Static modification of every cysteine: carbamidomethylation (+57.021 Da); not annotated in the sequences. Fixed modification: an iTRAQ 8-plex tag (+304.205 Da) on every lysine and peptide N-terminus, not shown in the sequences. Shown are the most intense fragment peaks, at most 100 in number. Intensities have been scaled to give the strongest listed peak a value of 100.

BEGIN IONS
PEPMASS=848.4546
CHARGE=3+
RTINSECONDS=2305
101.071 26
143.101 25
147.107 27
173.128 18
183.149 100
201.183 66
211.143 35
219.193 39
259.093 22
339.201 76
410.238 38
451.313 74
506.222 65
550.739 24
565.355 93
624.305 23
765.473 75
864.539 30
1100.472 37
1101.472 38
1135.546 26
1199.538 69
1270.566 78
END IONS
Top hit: MGMGM(ox)GSGAVAPIQAVTVNK
How sure: 80%
Also possible: something else, 20%
Precursor neutral mass: 2542.342 Da
What each peak is: [(101.071, "Q immonium"), (183.149, "int(PI-CO)"), (211.143, "int(PI)"), (339.201, "int(PIQ)"), (410.238, "int(APIQ)"), (451.313, "y1"), (565.355, "y2"), (624.305, "b3"), (765.473, "y4"), (864.539, "y5"), (1100.472, "b9"), (1101.472, "b9 isotope"), (1135.546, "b10-CH4SO"), (1199.538, "b10"), (1270.566, "b11")]

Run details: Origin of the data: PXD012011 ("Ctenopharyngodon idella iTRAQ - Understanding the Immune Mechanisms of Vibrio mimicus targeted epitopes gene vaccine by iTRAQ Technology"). The sample was taken from Ctenopharyngodon idella. Proteins were digested with trypsin. Note that the instrument was Q Exactive.